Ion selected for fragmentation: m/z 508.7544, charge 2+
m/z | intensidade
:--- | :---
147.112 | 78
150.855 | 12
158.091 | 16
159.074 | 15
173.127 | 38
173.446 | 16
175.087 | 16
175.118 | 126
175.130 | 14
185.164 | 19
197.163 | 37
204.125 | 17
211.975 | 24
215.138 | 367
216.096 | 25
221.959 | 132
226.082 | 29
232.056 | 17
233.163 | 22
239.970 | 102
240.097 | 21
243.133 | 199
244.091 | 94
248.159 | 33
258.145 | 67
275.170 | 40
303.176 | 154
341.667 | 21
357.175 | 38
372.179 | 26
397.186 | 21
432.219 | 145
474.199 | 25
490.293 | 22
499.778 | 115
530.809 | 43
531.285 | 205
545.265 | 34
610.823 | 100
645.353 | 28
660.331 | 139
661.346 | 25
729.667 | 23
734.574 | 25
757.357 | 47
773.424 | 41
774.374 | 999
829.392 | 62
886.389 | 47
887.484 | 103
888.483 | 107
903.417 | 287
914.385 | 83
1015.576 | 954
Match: LENEVEQR
Probability: 99%
Other candidates: none found
Modifications: none
Formula: C41H69N13O17
Calculated mass: 1015.4934 Da
Intensity explained: 53%
Backbone bonds with an ion: 7 of 7
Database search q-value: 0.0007
Peaks accounted for: 175.12 is y1 | 303.18 is y2 | 432.22 is y3 | 531.29 is y4 | 660.33 is y5 | 774.37 is y6 | 903.42 is y7 | 243.13 is b2 | 357.18 is b3 | 158.09 is y1-NH3 | 757.36 is y6-NH3 | 886.39 is y7-NH3 | 215.14 is a2 | 216.10 is internal EN-CO | 226.08 is internal EN-H2O | 244.09 is internal EN

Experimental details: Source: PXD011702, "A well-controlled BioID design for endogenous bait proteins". Origin (species): Homo sapiens. Conditions of this sample: strain: HCT116; material: cells; treatment: doxorubicin and biotin; dose: doxorubicin 1 µM; biotin 50 µM; time: 24 h; medium: McCoy's 5A with dialyzed FBS; extract: streptavidin enrichment of biotinylated proteins. The digestion used trypsin. The data come from Q Exactive. Charge deconvolution was applied to those fragments whose charge was readable.